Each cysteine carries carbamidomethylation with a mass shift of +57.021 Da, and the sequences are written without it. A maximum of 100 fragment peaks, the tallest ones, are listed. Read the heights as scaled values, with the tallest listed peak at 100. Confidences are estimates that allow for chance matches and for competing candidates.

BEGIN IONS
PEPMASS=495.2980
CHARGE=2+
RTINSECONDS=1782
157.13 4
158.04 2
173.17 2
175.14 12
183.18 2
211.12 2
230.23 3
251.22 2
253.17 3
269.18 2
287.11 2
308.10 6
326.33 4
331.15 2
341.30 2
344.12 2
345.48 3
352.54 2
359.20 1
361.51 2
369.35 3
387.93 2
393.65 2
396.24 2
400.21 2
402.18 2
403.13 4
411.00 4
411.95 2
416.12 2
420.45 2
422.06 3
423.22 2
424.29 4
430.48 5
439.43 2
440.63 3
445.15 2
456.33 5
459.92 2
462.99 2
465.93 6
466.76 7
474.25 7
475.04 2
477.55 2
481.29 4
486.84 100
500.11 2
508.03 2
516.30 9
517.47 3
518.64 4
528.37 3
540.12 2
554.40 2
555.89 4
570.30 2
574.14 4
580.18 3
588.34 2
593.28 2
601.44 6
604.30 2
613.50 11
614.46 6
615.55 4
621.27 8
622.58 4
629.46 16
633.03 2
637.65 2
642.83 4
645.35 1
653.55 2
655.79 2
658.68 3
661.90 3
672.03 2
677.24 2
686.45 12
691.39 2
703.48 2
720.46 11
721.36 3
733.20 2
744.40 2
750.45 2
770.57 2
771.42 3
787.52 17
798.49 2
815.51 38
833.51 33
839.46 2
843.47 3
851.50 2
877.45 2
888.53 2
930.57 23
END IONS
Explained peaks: y1 +R = 175.14, y4 +LGE = 474.25, y5 +F = 621.27, y6 +V = 720.46, y7 +L = 833.51, b3 +RLV = 369.35, b4 +F = 516.30, b5 +L = 629.46, b6 +G = 686.45, b7 +E = 815.51, y1-H2O = 157.13, y4-H2O = 456.33, b2-NH3 = 253.17, b7-NH3 = 798.49, a3 = 341.30, a5 = 601.44, a7 = 787.52, b4 isotope = 517.47, y6 isotope = 721.36
Assignment: RLVFLGER (99%)
Modified residues: none; Molecular formula: C45H76N14O11; Calculated mass: 988.5818 Da; Precursor mass error: -0.4 ppm; Explained intensity: 36%; Cleavages seen: 7 of 7; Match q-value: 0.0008; Neutral mass: 988.581 Da

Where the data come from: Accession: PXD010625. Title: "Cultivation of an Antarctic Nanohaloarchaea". Sample details: run type: fraction series; organism: Candidatus Nanohaloarchaeum antarcticus with Halorubrum lacusprofundi (enrichment co-culture); material: cells (whole cell protein extract); extract: SDS-PAGE gel slice, in-gel trypsin digest; fraction: gel slice below 52 kDa. The proteins had been digested by trypsin. The instrument used was Orbitrap Fusion Lumos. MS2 resolution: low (0.5 m/z tolerance).